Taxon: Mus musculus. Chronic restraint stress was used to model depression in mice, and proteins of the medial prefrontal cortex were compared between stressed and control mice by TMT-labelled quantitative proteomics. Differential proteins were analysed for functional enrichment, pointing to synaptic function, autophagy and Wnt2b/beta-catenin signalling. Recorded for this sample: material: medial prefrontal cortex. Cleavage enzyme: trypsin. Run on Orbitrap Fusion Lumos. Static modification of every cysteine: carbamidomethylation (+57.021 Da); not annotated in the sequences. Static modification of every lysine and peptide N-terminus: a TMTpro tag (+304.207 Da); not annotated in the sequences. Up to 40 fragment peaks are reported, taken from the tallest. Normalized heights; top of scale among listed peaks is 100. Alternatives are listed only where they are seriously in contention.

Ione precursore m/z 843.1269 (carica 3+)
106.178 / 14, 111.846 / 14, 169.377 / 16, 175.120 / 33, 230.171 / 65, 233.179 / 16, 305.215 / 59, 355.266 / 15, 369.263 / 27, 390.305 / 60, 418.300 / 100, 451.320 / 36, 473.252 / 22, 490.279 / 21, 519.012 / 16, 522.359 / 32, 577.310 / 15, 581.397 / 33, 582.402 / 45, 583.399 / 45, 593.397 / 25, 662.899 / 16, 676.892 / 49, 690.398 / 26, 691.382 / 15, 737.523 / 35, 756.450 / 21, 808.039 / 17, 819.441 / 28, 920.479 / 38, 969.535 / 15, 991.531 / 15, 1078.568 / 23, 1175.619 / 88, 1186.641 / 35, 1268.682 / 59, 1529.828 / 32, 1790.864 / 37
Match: KPGSSASEPSATELSPAFR [confident, 99%]
Mods: only the fixed ones; Calculated mass: 2526.3575 Da; Precursor error: +0.5 ppm; Matched intensity: 41%; Protein: Proline rich 36 (Prr36, E9PV26); Neutral mass: 2526.359 Da
Assigned peaks:
y1: 175.12
whole tag: 305.22
b1(2+): 369.26
y4-NH3: 473.25
y4: 490.28
y5: 577.31
b8(2+): 676.89
y6: 690.40
b1: 737.52
y7: 819.44
y8: 920.48
y9: 991.53
y10: 1078.57
y11: 1175.62
y18: 1790.86